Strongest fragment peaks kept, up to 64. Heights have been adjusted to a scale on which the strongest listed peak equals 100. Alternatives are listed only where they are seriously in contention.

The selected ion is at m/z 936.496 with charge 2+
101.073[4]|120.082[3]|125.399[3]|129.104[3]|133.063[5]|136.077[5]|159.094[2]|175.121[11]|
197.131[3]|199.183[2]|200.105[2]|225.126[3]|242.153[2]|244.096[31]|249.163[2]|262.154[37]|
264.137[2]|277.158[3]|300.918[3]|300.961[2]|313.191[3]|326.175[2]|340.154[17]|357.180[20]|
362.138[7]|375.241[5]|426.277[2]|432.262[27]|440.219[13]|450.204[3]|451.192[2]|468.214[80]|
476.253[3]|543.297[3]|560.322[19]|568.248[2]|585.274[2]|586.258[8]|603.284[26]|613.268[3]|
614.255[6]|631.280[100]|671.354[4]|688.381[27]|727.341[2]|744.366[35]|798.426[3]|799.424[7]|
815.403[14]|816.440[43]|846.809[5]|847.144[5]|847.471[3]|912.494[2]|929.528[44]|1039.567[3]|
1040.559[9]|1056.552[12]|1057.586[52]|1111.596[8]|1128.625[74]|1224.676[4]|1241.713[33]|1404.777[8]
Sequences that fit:
- (pyro)-QIDQYLAQLQQQGISR	99%
Monoisotopic mass: 1870.9537 Da
Intensity explained: 92%
Cleavages seen: 14 of 15
Residues the ladder does not order: Q1-I2
Fragment matches:
imm(Q) 101.073
imm(Y) 136.077
y1 175.121
a2 197.131
int AQ 200.105
b2 225.126
int QL 242.153
int DQ 244.096
int YL-28 249.163
y2 262.154
int YL 277.158
int LAQ 313.191
b3 340.154
int IDQ 357.180
y3 375.241
int LAQL 426.277
y4 432.262
a4 440.219
b4-18 450.204
b4-17 451.192
b4 468.214
int QYLA 476.253
y5-17 543.297
y5 560.322
a5 603.284
b5-18 613.268
b5-17 614.255
b5 631.280
y6-17 671.354
y6 688.381
b6-17 727.341
b6 744.366
y7-18 798.426
b7 815.403
y7 816.440
y8-17 912.494
y8 929.528
y9-17 1040.559
b9 1056.552
y9 1057.586
y10-17 1111.596
y10 1128.625
y11-17 1224.676
y11 1241.713
y12 1404.777

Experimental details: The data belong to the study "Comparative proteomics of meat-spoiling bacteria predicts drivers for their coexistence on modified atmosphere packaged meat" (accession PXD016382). Protein digestion was performed with trypsin. Spectra were acquired by HCD fragmentation; the instrument was Q Exactive HF-X.